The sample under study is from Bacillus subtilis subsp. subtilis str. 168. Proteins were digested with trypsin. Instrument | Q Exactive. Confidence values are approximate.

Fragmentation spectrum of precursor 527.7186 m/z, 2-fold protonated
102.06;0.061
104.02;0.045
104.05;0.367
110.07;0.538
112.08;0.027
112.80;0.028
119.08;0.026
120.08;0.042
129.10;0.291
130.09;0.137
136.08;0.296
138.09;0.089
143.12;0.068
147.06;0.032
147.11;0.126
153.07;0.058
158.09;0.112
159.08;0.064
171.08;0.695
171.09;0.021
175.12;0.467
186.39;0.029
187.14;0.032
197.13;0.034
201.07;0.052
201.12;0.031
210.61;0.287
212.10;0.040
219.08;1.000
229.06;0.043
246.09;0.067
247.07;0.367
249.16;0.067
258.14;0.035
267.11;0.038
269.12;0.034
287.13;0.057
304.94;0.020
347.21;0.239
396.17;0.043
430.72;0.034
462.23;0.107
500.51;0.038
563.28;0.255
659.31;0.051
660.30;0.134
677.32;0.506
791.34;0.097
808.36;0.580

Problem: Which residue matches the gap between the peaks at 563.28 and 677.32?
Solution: The observed gap, 114.04, agrees with the residue mass of asparagine (N), 114.04.

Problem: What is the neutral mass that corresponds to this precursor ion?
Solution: Result 1053.423 Da; calc: (m/z − 1.00728) × 2.

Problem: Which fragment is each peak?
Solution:
- immonium M, 104.05
- y1-NH3, 158.09
- y1, 175.12
- a2, 219.08
- b2-H2O, 229.06
- int(MN), 246.09
- b2, 247.07
- y3, 347.21
- y7-NH3^2, 396.17
- y4, 462.23
- y5, 563.28
- y6-H2O, 659.31
- y6-NH3, 660.30
- y6, 677.32
- y7-NH3, 791.34
- y7, 808.36

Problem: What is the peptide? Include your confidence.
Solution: DMMNTDTAR 99%

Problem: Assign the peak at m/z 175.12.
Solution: m/z: 175.12 | Ion: y1 | Description: the last residue (R), charge 1+